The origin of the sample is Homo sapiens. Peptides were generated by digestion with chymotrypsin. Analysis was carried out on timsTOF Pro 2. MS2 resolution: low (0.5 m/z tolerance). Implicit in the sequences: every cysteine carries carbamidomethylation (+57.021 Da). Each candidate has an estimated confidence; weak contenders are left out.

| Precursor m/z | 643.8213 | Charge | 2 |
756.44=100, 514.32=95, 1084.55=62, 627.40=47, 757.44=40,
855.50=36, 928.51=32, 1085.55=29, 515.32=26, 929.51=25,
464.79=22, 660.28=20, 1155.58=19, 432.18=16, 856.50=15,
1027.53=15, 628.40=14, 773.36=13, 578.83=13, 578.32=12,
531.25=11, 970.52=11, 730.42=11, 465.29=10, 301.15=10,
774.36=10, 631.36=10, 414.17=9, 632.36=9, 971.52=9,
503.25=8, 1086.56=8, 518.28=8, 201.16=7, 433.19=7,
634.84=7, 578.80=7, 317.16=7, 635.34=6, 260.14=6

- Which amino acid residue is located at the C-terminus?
  L/I, leucine or isoleucine.

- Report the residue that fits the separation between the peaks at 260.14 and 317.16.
  The difference is 57.02, which corresponds to glycine (G), residue mass 57.02.

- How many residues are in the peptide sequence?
  12 residues.

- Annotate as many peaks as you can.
  y6 = 756.44 | y4 = 514.32 | y10 = 1084.55 | y5 = 627.40 | y6 13C = 757.44 | y7 = 855.50 | y10 13C = 1085.55 | y4 13C = 515.32 | b7 = 660.28 | y11 or b11 = 1155.58 | b5 = 432.18 | y7 13C = 856.50 | y9 = 1027.53 | y5 13C = 628.40 | b8 = 773.36 | y11²⁺ or b11²⁺ = 578.32 | b6 = 531.25 | y8 = 970.52 | b5-H2O = 414.17 | y8 13C = 971.52 | a6 = 503.25 | p-H2O²⁺ = 634.84 | b4 = 317.16 | b3 = 260.14

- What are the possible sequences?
  MAGGDVELPREL (99%)